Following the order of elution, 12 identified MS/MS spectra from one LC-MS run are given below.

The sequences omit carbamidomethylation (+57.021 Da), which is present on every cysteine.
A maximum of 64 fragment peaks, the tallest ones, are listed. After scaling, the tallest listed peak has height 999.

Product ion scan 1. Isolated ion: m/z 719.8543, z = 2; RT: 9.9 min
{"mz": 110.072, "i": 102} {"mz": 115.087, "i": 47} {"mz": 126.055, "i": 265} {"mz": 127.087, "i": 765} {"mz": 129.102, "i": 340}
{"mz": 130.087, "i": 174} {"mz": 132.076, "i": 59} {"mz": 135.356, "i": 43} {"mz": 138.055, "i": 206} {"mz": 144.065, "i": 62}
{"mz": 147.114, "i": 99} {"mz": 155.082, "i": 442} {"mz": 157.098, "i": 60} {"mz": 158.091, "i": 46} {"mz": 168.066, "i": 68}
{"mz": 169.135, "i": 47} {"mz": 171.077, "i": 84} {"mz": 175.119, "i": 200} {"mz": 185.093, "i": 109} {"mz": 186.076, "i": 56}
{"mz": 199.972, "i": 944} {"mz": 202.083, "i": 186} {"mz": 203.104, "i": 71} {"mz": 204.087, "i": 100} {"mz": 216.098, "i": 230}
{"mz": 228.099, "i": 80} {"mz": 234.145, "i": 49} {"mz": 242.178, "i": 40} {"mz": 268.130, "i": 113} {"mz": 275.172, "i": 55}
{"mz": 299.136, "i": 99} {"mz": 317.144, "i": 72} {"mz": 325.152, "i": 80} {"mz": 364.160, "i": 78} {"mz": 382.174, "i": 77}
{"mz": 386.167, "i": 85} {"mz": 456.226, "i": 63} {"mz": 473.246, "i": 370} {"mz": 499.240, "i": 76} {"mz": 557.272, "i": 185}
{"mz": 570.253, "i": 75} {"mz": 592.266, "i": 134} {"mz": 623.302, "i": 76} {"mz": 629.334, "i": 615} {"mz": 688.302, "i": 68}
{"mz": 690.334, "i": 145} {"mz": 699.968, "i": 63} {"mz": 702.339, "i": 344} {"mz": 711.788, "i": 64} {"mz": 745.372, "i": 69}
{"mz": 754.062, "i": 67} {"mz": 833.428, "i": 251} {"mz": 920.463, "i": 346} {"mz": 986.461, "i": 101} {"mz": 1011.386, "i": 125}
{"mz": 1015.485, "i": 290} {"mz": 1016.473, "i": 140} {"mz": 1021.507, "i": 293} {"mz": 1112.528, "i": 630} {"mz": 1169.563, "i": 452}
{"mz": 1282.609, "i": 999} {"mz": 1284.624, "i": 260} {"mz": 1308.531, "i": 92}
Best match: TTSQTSIPGSGTSSK
Estimated probability: 0.99
Fragment assignments:
147.114  y1
234.145  y2
623.302  y7
833.428  y9
920.463  y10
1021.507  y11
203.104  b2
129.102  y1-H2O
130.087  y1-NH3
185.093  b2-H2O
702.339  b7-NH3

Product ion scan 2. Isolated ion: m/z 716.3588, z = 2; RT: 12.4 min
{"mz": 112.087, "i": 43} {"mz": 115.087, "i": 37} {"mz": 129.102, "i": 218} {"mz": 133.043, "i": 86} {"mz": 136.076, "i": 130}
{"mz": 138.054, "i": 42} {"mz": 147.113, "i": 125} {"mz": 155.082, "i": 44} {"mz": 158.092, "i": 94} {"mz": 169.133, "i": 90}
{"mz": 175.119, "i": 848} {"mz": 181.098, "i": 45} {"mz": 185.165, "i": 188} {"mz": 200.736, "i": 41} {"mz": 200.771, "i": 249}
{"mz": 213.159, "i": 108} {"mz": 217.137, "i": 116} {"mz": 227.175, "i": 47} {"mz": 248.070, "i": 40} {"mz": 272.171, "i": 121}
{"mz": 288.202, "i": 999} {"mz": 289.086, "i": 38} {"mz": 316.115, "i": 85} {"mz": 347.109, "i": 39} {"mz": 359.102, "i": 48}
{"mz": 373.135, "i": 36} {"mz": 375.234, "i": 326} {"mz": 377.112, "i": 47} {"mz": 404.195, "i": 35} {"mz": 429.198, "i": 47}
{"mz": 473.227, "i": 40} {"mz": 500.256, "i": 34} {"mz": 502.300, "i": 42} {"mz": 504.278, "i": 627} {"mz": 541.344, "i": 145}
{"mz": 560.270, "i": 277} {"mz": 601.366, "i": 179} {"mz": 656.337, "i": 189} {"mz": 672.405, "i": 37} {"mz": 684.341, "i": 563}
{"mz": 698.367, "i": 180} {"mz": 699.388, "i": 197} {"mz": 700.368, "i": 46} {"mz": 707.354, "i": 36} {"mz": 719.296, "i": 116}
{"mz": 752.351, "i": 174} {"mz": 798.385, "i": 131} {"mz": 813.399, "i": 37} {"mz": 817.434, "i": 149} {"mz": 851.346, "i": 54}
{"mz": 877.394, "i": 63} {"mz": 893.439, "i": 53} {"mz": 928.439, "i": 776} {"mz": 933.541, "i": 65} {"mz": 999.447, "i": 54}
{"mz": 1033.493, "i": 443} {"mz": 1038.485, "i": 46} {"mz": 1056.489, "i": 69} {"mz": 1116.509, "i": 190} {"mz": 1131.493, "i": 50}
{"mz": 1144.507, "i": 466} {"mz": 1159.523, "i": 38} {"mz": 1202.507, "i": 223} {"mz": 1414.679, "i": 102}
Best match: VLADREEDSEIR
Estimated probability: 0.99
Fragment assignments:
175.119  y1
288.202  y2
504.278  y4
877.394  y7
1033.493  y8
213.159  b2
813.399  b7
928.439  b8
1144.507  b10
158.092  y1-NH3
1131.493  y9-NH3
185.165  a2
707.354  parent-H2O^2
112.087  imm(R-NH3)

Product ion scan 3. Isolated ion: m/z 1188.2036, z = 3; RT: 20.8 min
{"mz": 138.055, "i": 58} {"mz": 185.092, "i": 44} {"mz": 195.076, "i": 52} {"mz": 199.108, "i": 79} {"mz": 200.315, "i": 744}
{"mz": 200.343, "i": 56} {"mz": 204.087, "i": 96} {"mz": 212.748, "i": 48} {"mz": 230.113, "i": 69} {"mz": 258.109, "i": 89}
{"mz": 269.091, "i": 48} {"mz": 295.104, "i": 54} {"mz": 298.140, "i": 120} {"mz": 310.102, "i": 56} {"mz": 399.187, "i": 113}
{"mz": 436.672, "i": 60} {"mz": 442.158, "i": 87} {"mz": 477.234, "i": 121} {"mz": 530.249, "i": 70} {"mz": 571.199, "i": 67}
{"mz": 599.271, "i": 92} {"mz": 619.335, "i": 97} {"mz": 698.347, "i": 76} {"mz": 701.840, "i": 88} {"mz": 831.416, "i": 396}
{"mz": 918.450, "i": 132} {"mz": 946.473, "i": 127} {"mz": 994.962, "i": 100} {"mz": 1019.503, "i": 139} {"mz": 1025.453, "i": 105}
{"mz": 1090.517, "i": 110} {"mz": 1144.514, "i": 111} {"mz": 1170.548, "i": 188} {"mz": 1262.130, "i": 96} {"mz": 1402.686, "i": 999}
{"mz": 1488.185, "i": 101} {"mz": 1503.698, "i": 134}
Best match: QESGGESPAETAEVTTPTEASTPNTATSPDNKETK
Estimated probability: 0.90
Fragment assignments:
619.335  y5
831.416  y7
918.450  y8
1019.503  y9
1090.517  y10
1402.686  y13
701.840  y13^2
1503.698  y14
994.962  y19^2
1488.185  y29^2
258.109  b2
442.158  b5-NH3
571.199  b6-NH3
230.113  a2
185.092  int(SP)
199.108  int(TP)
298.140  int(PAE)
399.187  int(PAET)

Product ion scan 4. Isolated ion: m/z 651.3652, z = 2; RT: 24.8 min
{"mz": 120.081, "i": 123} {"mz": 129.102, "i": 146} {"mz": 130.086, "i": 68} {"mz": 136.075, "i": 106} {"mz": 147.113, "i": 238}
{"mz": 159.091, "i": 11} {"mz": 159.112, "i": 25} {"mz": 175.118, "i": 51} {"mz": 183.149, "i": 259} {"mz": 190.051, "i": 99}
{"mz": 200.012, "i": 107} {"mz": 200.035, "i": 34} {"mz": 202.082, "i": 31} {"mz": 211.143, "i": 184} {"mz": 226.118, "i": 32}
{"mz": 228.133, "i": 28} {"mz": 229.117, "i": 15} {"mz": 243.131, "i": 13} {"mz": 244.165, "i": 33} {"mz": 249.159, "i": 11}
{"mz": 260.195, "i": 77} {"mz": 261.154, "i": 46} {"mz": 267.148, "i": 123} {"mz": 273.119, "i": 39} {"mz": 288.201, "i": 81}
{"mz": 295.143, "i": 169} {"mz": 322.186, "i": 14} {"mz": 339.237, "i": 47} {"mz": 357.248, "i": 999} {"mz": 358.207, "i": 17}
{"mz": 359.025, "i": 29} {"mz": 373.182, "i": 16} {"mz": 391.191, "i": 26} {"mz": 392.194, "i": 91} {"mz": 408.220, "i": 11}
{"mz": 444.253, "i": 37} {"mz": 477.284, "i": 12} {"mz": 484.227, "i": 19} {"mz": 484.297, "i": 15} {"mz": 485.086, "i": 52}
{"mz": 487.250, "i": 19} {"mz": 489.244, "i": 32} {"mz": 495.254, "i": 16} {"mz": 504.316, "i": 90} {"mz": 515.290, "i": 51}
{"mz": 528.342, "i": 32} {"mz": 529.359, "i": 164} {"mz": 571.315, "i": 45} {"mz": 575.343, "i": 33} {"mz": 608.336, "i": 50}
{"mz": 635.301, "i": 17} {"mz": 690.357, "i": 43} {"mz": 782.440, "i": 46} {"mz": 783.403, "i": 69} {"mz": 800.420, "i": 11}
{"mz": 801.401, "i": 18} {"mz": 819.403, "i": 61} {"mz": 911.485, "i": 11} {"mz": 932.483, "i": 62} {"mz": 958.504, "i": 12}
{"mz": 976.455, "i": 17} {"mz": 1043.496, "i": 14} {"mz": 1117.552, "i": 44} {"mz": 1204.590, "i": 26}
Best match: KYVKPDAPDIR
Estimated probability: 0.90
Fragment assignments:
175.118  y1
288.201  y2
571.315  y5
783.403  y7
911.485  y8
136.075  imm(Y)

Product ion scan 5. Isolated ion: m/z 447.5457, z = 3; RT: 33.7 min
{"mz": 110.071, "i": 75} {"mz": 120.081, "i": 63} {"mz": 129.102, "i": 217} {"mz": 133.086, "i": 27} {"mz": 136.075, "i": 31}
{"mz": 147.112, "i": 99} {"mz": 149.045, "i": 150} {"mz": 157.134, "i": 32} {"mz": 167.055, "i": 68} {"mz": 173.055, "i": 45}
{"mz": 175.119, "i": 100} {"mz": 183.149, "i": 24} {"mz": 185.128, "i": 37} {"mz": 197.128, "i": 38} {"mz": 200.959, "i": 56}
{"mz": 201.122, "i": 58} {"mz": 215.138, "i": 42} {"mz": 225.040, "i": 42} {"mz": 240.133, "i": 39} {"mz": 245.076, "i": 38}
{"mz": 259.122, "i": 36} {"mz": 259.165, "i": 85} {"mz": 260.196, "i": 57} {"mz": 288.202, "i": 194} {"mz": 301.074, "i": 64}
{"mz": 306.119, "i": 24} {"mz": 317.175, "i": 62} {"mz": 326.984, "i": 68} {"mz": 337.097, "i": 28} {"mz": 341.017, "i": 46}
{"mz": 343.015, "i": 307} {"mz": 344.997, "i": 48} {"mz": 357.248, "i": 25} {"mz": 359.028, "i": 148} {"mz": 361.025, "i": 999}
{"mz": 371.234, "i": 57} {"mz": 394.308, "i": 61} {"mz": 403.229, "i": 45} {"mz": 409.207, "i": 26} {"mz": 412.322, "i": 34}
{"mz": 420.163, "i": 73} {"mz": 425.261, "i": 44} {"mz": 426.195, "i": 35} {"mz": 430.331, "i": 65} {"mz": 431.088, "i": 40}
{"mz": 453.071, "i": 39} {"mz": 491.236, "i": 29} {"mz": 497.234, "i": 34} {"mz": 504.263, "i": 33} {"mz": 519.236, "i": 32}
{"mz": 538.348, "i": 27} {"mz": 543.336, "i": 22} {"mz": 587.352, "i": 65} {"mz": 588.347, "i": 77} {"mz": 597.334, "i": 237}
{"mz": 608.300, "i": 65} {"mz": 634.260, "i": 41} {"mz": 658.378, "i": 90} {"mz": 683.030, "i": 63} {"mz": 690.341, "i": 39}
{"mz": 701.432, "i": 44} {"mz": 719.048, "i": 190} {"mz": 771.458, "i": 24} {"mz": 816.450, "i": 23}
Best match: QGHNVDWDELK
Estimated probability: 0.90
Fragment assignments:
147.112  y1
260.196  y2
504.263  y4
690.341  y5
129.102  y1-H2O
371.234  y3-H2O
306.119  b3-NH3
420.163  b4-NH3
519.236  b5-NH3
634.260  b6-NH3
110.071  imm(H)

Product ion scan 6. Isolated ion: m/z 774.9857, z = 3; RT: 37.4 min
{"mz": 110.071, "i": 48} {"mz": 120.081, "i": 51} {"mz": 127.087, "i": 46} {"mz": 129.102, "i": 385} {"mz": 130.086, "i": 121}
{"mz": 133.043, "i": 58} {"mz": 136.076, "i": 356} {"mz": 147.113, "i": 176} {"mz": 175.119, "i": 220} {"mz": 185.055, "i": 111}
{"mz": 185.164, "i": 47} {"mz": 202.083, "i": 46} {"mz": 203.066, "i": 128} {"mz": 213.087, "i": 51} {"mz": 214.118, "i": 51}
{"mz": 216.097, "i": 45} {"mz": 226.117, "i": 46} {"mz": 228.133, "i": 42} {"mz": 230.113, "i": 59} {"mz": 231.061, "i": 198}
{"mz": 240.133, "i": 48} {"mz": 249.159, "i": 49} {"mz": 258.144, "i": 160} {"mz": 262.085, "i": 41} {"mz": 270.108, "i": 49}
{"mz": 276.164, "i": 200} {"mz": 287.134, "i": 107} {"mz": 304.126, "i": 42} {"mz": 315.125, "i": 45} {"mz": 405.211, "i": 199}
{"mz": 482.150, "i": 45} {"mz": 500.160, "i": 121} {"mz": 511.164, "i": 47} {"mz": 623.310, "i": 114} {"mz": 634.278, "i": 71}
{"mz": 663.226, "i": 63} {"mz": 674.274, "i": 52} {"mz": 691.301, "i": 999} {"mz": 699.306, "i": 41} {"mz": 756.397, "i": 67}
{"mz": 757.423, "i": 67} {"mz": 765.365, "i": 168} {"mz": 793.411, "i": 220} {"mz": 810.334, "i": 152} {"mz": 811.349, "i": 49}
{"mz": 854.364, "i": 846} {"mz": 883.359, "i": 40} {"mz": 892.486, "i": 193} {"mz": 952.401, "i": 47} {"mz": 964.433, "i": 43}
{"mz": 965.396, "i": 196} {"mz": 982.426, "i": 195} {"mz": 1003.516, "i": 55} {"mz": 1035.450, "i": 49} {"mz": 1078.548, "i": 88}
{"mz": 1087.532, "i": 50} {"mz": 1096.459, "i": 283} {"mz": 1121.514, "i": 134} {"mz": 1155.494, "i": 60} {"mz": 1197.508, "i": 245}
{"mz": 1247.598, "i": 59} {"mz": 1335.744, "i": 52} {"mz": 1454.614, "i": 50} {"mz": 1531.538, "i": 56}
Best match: DDEGTYICTATNQYGNDETR
Estimated probability: 0.99
Fragment assignments:
175.119  y1
276.164  y2
405.211  y3
634.278  y5
691.301  y6
854.364  y7
982.426  y8
1096.459  y9
1197.508  y10
231.061  b2
674.274  y6-NH3
965.396  y8-NH3
500.160  b5-H2O
663.226  b6-H2O
203.066  a2
216.097  int(TN)
262.085  int(CT)
287.134  int(ATN)
133.043  imm(C(cam))
136.076  imm(Y)

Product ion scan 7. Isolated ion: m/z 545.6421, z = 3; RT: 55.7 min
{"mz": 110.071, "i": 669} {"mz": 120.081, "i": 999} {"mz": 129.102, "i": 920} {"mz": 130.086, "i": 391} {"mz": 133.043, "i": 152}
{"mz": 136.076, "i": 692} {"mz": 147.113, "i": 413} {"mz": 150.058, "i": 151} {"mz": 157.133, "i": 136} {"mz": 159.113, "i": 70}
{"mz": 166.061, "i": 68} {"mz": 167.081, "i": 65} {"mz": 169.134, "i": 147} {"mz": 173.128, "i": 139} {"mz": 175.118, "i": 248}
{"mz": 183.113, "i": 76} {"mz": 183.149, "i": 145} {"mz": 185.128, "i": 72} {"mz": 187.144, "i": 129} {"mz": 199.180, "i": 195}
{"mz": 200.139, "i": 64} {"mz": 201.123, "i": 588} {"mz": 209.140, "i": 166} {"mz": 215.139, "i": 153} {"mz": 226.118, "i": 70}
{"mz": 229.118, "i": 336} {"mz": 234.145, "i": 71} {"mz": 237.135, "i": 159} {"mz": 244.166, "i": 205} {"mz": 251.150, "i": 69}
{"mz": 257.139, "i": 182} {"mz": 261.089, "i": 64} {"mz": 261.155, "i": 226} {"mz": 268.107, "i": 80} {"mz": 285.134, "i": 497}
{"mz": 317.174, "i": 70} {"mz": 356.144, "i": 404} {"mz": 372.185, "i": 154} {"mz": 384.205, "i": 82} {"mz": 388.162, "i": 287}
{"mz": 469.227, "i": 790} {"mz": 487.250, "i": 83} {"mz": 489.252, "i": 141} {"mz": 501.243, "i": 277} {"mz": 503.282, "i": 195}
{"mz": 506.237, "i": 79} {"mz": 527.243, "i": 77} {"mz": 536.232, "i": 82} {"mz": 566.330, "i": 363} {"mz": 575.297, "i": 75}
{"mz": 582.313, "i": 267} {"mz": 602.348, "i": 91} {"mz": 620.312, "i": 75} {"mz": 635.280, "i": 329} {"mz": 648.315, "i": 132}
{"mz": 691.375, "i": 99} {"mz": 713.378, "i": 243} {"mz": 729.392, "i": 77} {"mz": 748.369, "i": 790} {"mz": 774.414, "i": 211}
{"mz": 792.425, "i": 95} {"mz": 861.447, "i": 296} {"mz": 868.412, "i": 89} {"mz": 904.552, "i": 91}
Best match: KSFQTVTIQVLENK
Estimated probability: 0.90
Fragment assignments:
147.113  y1
261.155  y2
503.282  y4
602.348  y5
691.375  b6
792.425  b7
129.102  y1-H2O
130.086  y1-NH3
372.185  y3-H2O
713.378  y6-NH3
774.414  b7-H2O
120.081  imm(F)

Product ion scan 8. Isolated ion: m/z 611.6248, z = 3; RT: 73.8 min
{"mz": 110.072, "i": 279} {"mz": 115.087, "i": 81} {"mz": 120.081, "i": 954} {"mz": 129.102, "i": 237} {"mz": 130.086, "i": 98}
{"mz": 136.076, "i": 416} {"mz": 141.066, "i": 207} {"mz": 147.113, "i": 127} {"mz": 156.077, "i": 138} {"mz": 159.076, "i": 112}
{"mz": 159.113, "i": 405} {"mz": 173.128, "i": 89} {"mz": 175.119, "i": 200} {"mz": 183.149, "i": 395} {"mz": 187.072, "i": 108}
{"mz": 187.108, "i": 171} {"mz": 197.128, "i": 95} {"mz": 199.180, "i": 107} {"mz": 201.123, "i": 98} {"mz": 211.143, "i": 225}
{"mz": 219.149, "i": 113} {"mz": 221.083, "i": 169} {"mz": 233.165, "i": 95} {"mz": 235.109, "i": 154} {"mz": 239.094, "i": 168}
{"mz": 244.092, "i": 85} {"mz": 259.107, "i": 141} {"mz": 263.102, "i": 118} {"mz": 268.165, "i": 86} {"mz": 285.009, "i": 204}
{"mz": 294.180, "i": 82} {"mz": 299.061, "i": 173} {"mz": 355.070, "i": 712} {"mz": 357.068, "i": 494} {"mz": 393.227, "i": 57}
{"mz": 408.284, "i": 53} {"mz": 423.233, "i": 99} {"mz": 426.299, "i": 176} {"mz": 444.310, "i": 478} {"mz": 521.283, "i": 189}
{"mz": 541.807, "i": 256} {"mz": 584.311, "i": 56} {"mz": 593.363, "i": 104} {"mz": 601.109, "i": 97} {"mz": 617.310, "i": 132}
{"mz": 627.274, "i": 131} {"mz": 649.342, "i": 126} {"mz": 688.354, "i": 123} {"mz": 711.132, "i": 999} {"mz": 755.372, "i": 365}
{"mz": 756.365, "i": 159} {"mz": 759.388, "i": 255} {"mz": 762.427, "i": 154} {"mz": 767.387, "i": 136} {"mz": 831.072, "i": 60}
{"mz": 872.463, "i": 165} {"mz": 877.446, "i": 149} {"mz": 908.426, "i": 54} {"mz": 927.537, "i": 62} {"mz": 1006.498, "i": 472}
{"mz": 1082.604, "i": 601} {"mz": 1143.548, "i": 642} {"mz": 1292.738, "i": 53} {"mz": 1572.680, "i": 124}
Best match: ADFDQLHEDIQQAFR
Estimated probability: 0.99
Fragment assignments:
175.119  y1
393.227  y3
521.283  y4
649.342  y5
762.427  y6
877.446  y7
1006.498  y8
1143.548  y9
187.072  b2
159.076  a2
110.072  imm(H)
120.081  imm(F)
Apparently also in the isolation window: SVLTAAPLPLLAAGHGPLH (3+, m/z 612.36): y1 156.077, b2 187.108, y4 423.233, y7 688.354, y8 759.388, y11 1082.604

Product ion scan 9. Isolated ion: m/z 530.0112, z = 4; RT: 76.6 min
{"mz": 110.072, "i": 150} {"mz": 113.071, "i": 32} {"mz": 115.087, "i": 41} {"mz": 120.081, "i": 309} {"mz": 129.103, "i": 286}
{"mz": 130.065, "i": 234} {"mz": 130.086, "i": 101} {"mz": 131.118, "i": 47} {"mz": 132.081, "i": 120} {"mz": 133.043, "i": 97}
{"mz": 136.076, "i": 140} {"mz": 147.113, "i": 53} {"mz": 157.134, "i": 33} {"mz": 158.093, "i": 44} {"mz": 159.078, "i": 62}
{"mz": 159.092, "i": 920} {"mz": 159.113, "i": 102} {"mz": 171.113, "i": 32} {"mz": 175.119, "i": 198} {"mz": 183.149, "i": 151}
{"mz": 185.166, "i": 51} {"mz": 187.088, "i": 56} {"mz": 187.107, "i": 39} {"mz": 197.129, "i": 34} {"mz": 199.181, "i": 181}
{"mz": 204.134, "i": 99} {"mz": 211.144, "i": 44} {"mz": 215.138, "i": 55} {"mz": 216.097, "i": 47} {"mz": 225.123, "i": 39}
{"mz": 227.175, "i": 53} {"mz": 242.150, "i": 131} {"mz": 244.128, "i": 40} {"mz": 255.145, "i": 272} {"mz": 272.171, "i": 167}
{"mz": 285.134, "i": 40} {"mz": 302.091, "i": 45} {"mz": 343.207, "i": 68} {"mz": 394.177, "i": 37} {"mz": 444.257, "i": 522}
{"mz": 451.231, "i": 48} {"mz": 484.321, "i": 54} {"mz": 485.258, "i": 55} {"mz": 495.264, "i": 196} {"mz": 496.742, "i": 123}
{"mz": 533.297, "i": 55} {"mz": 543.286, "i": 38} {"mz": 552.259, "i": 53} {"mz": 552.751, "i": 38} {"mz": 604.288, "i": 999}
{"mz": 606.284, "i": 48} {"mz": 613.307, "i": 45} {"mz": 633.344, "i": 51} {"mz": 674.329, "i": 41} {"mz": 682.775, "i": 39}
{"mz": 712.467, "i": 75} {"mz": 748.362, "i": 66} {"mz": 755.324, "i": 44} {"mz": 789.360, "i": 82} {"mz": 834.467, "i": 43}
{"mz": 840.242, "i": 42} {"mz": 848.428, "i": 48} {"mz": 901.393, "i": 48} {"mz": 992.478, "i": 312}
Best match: IGTESLQHFVNTWCTAPR
Estimated probability: 0.90
Fragment assignments:
175.119  y1
272.171  y2
343.207  y3
444.257  y4
604.288  y5
171.113  b2
158.093  y1-NH3
255.145  y2-NH3
848.428  b8-H2O
748.362  b13-H2O^2
159.078  int(GT)
216.097  int(NT)
242.150  int(LQ)
285.134  int(HF)
110.072  imm(H)
120.081  imm(F)
133.043  imm(C(cam))
159.092  imm(W)

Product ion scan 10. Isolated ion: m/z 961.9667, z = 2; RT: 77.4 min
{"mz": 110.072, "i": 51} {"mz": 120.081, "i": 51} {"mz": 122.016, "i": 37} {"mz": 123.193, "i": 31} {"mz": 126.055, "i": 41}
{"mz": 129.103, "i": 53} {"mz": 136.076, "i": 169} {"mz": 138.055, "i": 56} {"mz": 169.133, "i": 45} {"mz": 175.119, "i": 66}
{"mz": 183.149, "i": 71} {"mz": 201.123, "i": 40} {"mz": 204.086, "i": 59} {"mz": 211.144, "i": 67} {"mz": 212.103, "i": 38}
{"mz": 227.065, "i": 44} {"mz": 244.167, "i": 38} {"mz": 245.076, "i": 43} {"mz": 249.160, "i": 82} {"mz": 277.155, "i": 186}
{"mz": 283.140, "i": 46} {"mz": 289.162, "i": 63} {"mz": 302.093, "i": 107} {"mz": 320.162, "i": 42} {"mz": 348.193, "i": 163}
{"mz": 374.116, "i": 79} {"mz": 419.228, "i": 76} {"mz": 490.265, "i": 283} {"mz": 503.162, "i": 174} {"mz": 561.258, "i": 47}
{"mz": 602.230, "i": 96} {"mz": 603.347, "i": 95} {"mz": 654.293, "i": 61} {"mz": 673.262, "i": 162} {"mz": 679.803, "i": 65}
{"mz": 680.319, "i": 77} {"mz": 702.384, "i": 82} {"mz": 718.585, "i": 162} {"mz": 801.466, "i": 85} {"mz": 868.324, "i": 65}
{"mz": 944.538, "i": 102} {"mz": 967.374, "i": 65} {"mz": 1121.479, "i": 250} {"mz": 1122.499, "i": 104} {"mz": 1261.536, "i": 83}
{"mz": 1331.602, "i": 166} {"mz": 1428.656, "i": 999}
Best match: IYAFPPLPESFNEENR
Estimated probability: 0.90
Fragment assignments:
175.119  y1
289.162  y2
1121.479  y9
561.258  y9^2
1331.602  y11
1428.656  y12
277.155  b2
348.193  b3
249.160  a2
183.149  int(PL-CO)
211.144  int(PL)
120.081  imm(F)
136.076  imm(Y)

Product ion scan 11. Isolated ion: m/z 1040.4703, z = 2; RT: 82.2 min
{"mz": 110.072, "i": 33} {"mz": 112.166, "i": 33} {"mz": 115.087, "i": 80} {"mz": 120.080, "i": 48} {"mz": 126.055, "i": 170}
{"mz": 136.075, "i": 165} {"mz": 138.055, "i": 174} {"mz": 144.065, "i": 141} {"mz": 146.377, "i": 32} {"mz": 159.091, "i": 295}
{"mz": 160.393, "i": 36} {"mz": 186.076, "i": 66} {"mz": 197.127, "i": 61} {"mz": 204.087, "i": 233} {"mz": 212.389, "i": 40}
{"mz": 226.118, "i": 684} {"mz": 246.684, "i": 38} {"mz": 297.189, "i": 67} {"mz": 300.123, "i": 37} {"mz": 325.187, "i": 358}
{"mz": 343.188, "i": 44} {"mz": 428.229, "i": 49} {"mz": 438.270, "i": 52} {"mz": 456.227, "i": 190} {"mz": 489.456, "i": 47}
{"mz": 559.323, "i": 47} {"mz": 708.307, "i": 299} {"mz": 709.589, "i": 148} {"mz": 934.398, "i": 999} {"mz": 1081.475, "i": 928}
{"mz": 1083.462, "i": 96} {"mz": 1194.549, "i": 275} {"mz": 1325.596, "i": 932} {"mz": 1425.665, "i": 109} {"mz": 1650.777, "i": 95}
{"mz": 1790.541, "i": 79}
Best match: EDWPQVMIFPEGTCTNR
Estimated probability: 0.90
Fragment assignments:
708.307  y6
934.398  y8
1081.475  y9
1194.549  y10
1325.596  y11
226.118  int(PQ)
325.187  int(PQV)
456.227  int(PQVM)
120.080  imm(F)
159.091  imm(W)

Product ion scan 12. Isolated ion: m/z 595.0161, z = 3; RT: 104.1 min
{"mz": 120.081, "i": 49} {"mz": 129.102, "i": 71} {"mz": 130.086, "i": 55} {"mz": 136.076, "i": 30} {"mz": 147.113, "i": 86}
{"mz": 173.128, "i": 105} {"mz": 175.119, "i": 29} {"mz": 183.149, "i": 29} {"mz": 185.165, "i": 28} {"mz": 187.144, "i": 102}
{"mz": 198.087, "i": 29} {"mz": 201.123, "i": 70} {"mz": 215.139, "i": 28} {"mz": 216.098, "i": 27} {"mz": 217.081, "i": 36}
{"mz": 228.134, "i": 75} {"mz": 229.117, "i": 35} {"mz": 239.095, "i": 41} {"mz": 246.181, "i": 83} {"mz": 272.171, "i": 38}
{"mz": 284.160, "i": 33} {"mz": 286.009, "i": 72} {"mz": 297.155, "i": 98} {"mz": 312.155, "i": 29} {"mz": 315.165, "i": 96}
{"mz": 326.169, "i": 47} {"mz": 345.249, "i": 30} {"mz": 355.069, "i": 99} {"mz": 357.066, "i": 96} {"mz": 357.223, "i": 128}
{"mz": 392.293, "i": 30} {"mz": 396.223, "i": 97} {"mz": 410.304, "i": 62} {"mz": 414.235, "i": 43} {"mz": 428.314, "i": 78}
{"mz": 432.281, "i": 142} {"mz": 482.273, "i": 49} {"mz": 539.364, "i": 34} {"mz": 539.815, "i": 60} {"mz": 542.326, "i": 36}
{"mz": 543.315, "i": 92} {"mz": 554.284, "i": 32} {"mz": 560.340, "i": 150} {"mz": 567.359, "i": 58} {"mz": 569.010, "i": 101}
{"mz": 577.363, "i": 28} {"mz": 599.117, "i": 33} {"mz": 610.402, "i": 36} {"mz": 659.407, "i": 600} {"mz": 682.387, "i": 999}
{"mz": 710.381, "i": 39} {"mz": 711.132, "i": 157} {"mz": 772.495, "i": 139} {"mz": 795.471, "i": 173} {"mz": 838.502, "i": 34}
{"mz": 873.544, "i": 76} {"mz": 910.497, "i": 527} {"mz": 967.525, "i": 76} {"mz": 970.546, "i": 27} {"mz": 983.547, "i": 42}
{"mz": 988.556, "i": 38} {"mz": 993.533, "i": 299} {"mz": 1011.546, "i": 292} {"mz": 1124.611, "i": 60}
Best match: SLRPLDIDTIVQSVVK
Estimated probability: 0.99
Fragment assignments:
147.113  y1
246.181  y2
345.249  y3
173.128  y3^2
432.281  y4
560.340  y5
659.407  y6
772.495  y7
873.544  y8
201.123  b2
357.223  b3
567.359  b5
682.387  b6
795.471  b7
910.497  b8
1011.546  b9
129.102  y1-H2O
130.086  y1-NH3
542.326  y5-H2O
543.315  y5-NH3
970.546  y9-H2O
993.533  b9-H2O
539.364  a5
983.547  a9
187.144  int(TI-CO)
198.087  int(QS-H2O)
215.139  int(TI)
216.098  int(QS)
217.081  int(DT)
228.134  int(VQ)
229.117  int(LD)
297.155  int(VQS-H2O)
315.165  int(VQS)
326.169  int(PLD)
414.235  int(VQSV)
482.273  int(RPLD)
554.284  int(PLDID)

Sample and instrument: The sample originates from Apis mellifera. Nurse bee antennae homogenized in liquid nitrogen, urea/thiourea/CHAPS lysis, trypsin digestion, high pH reversed-phase fractionation into 7 fractions; nano-LC-MS/MS on Q Exactive HF with EASY-nLC 1200; label-free quantification in PEAKS. Digestion enzyme: trypsin.